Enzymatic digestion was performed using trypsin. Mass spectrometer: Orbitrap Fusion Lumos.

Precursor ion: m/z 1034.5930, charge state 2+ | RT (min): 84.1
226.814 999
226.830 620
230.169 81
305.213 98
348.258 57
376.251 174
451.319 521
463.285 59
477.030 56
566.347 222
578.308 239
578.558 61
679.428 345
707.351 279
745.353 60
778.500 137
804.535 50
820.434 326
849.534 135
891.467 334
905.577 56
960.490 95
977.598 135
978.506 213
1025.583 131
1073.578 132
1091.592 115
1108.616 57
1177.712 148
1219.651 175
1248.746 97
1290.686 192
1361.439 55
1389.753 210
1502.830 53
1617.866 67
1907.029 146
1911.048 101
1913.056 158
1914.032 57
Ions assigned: 305.213 tag ion, 348.258 a1, 376.251 b1, 451.319 y1, 463.285 b2, 566.347 y2, 578.308 b3, 679.428 y3, 707.351 b4, 778.500 y4, 820.434 b5, 849.534 y5, 891.467 b6, 960.490 b7-H2O, 977.598 y6, 978.506 b7, 1025.583 precursor-H2O^2, 1073.578 b8-H2O, 1091.592 b8, 1177.712 y8, 1219.651 b9, 1248.746 y9, 1290.686 b10, 1389.753 b11, 1502.830 b12, 1617.866 b13
Call: [TMTpro]-ASDELASIQAVIDK[TMTpro]
Reliability: near certain
Other candidates: none
PTMs: a TMTpro tag on the N-terminus and a TMTpro tag on K14
Chemical formula: C78[13C]14H156N18[15N]4O30
Calculated mass: 2067.1709 Da
Matched intensity: 65%
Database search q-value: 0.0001
Precursor neutral mass: 2067.171 Da
Order not fixed by the main ion series: none